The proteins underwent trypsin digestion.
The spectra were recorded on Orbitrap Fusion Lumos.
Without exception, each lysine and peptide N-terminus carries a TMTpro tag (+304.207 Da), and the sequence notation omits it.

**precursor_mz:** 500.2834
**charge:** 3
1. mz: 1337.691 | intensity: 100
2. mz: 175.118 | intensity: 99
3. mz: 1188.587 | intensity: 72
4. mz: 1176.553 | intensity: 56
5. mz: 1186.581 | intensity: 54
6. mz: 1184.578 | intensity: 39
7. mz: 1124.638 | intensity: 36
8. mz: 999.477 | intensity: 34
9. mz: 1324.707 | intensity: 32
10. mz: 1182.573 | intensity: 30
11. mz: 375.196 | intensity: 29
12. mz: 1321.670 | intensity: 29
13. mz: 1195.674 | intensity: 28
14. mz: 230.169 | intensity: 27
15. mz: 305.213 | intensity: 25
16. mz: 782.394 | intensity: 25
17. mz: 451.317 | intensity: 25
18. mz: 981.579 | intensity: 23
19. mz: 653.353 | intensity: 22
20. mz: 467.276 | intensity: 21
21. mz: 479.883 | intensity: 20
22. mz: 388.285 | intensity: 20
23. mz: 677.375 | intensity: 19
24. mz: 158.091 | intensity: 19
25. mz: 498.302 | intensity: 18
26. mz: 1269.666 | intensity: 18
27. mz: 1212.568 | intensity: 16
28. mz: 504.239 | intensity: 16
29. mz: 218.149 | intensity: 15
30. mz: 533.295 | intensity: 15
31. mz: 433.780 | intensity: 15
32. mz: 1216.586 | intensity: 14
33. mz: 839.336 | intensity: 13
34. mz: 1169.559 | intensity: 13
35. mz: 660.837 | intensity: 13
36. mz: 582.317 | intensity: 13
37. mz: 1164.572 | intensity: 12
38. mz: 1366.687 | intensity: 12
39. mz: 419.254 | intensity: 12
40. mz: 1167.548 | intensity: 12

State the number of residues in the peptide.
Residues: 7.

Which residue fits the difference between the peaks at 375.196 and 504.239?
The difference is 129.043, which corresponds to glutamate (E), residue mass 129.043.

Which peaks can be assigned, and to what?
175.118 -> y1 +R | 375.196 -> y3 +AE | 504.239 -> y4 +E | 533.295 -> y6(2+) +KE | 433.780 -> b2(2+) +EK | 498.302 -> b3(2+) +E | 1124.638 -> b4 +E | 1195.674 -> b5 +A | 1324.707 -> b6 +E | 158.091 -> y1-17 | 305.213 -> cleaved tag

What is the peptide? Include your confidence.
{"EKEEAER": "95%"}

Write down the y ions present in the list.
y1, y3, y4 and y6.